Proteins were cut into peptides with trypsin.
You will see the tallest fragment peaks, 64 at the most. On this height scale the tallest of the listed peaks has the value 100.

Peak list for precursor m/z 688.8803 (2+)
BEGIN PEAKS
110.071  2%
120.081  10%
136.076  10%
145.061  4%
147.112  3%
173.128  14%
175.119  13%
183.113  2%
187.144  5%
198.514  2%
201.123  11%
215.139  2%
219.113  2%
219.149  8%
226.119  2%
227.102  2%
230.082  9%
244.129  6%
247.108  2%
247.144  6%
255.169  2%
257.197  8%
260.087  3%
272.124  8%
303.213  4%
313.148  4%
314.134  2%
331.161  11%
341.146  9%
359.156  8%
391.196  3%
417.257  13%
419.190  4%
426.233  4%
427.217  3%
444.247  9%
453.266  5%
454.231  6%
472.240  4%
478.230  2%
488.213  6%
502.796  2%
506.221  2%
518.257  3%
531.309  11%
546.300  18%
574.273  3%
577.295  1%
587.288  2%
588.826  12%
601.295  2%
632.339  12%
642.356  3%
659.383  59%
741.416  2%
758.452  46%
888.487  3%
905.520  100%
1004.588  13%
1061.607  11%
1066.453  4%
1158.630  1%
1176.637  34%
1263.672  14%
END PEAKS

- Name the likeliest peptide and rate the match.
  - LSN[Deamidated]GVFVLENKR [99%]

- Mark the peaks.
  immonium F = 120.081, a2 = 173.128, y1 = 175.119, b2-H2O = 183.113, b2 = 201.123, VF-CO internal = 219.149, VF internal = 247.144, SN[Deamidated]G internal = 260.087, N[Deamidated]GV internal = 272.124, y2 = 303.213, SN[Deamidated]GV internal = 359.156, y3 = 417.257, N[Deamidated]GVF internal = 419.190, a5 = 444.247, y7^2 = 453.266, b5-H2O = 454.231, b5 = 472.240, y8^2 = 502.796, y9^2 = 531.309, y4 = 546.300, y10^2 = 588.826, b6-H2O = 601.295, y11^2 = 632.339, y5-NH3 = 642.356, y5 = 659.383, y6 = 758.452, y7-NH3 = 888.487, y7 = 905.520, y8 = 1004.588, y9 = 1061.607, y10-H2O = 1158.630, y10 = 1176.637, y11 = 1263.672